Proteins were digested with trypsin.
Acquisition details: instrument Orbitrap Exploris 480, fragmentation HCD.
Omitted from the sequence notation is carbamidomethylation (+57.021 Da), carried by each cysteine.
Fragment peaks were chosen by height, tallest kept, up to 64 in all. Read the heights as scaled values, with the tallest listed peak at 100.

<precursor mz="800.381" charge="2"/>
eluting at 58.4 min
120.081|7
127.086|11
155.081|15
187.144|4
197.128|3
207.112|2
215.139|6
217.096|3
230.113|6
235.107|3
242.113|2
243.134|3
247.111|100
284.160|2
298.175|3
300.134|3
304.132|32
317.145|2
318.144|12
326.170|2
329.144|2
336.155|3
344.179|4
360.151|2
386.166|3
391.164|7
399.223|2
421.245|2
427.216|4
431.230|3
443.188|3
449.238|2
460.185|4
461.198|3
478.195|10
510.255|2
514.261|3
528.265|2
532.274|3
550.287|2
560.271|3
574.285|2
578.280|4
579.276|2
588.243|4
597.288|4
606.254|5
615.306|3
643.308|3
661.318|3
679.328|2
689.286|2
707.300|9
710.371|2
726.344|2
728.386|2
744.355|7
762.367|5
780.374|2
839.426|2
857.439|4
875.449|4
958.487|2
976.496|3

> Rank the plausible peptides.
FSTLETTLTQSSGPM
Estimated probability: 0.99

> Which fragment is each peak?
120.081  imm(F)
127.086  GP-CO internal
155.081  GP internal
187.144  TL-CO internal
197.128  TL-H2O internal
207.112  a2
215.139  TL internal
217.096  b2-H2O
230.113  TQ internal
235.107  b2
242.113  SGP internal
243.134  LE internal
247.111  y2
304.132  y3
317.145  TQS internal
318.144  b3-H2O
326.170  TLE-H2O internal
329.144  SSGP internal
336.155  b3
344.179  TLE internal
360.151  QSSG internal
391.164  y4
421.245  a4
431.230  b4-H2O
449.238  b4
460.185  y5-H2O
478.195  y5
550.287  a5
560.271  b5-H2O
578.280  b5
588.243  y6-H2O
606.254  y6
661.318  b6-H2O
679.328  b6
689.286  y7-H2O
707.300  y7
762.367  b7-H2O
780.374  b7
875.449  b8-H2O
976.496  b9-H2O

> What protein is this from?
Cruciferin CRU4 (CRU4, P33522, Brassica napus), residues 442 to 456; the same sequence is also encoded elsewhere (other genes: 5).